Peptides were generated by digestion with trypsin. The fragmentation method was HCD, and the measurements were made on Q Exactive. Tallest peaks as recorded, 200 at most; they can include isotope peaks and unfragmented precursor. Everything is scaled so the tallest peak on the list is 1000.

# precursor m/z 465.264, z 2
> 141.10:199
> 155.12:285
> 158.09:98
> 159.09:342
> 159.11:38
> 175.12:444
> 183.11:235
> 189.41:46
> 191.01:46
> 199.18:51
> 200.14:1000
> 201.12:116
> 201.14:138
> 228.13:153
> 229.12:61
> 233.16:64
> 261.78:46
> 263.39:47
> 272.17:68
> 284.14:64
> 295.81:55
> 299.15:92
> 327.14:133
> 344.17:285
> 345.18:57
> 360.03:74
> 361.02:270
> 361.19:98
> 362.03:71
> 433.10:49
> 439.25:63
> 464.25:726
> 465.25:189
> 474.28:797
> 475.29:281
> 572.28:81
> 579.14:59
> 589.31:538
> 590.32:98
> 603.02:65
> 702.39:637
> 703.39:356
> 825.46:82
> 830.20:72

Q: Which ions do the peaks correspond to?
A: 158.09 = y(1)-NH3; 159.09 = imm W; 175.12 = y(1); 200.14 = a(2); 201.12 = internal-ID-CO; 201.14 = a(2) 13C; 228.13 = b(2); 229.12 = internal-ID; 344.17 = y(2)-NH3; 345.18 = y(2)-NH3 13C; 361.19 = y(2); 474.28 = y(3); 572.28 = y(4)-NH3; 589.31 = y(4); 590.32 = y(4) 13C; 702.39 = y(5); 703.39 = y(5) 13C

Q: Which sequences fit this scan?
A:
1. NIIDLWR	0.99